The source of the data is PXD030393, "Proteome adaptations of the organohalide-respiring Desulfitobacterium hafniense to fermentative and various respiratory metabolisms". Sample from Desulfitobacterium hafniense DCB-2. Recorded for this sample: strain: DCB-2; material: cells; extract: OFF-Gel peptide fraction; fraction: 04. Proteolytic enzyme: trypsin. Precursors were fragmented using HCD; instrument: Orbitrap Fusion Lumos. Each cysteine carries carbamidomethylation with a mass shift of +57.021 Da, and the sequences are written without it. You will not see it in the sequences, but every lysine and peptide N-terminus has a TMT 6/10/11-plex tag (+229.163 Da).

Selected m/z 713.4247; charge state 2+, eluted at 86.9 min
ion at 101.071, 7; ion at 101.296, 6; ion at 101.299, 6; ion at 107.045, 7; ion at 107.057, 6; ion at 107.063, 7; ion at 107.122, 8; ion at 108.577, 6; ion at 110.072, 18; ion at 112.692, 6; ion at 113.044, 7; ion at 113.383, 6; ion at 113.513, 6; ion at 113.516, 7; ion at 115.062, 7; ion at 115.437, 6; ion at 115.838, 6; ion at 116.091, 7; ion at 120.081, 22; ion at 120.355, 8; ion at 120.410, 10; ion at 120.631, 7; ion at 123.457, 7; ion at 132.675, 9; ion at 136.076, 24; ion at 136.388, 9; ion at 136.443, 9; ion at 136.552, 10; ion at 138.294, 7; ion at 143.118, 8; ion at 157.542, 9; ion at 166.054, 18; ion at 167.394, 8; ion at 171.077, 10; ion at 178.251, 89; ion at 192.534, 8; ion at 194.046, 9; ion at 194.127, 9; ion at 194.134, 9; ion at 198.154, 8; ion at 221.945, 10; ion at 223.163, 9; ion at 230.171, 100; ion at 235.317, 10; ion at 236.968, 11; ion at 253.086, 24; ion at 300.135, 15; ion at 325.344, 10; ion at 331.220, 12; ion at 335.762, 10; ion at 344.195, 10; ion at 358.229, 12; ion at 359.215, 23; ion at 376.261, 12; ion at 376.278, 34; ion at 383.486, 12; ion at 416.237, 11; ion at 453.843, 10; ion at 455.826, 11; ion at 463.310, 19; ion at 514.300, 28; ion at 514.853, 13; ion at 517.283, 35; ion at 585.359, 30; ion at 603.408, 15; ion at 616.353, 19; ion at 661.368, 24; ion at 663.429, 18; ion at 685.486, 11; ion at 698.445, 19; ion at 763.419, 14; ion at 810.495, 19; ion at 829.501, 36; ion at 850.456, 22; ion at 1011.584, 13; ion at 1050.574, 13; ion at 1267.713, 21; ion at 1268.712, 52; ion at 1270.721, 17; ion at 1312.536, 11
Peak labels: 376.278 (y1 +K) | 463.310 (y2 +S) | 663.429 (y4 +SI) | 810.495 (y5 +F) | 359.215 (b1 +E) | 416.237 (b2 +G) | 517.283 (b3 +T) | 616.353 (b4 +V) | 763.419 (b5 +F) | 850.456 (b6 +S) | 1050.574 (b8 +IS) | 331.220 (a1) | 120.081 (immonium F) | 230.171 (cleaved tag)
Leading candidate: EGTVFSISK (99%)
Formula: C59[13C]8H110N12[15N]2O19; Mass error: +4.7 ppm; Explained intensity: 29%; Backbone bonds with an ion: 8 of 8; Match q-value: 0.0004; Protein: ATPase AAA-type core domain-containing protein (Dhaf_4680, B8FXS6); Measured neutral mass: 1424.835 Da; Order taken from the database: none